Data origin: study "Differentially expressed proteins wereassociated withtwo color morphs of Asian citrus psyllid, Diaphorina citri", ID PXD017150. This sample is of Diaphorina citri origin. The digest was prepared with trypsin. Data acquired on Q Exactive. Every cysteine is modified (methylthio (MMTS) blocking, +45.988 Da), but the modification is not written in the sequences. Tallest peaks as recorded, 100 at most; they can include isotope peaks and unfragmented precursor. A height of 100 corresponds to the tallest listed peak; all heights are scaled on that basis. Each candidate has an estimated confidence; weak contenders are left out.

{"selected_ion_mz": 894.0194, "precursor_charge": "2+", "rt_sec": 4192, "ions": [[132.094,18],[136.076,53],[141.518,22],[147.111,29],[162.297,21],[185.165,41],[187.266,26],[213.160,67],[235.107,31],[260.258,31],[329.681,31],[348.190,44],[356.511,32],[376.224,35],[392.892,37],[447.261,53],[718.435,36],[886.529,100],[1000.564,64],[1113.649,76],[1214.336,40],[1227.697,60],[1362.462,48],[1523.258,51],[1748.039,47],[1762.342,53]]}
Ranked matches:
- VLYALNLNPTLATIE(me)K (prob. 0.80)
Precursor neutral mass: 1786.024 Da
Labelled peaks: 136.076 immonium Y; 147.111 y1+; 185.165 a2+; 213.160 b2+; 235.107 YA internal; 348.190 LYA internal; 376.224 b3+; 447.261 b4+; 886.529 y8+; 1000.564 y9+; 1113.649 y10+; 1227.697 y11+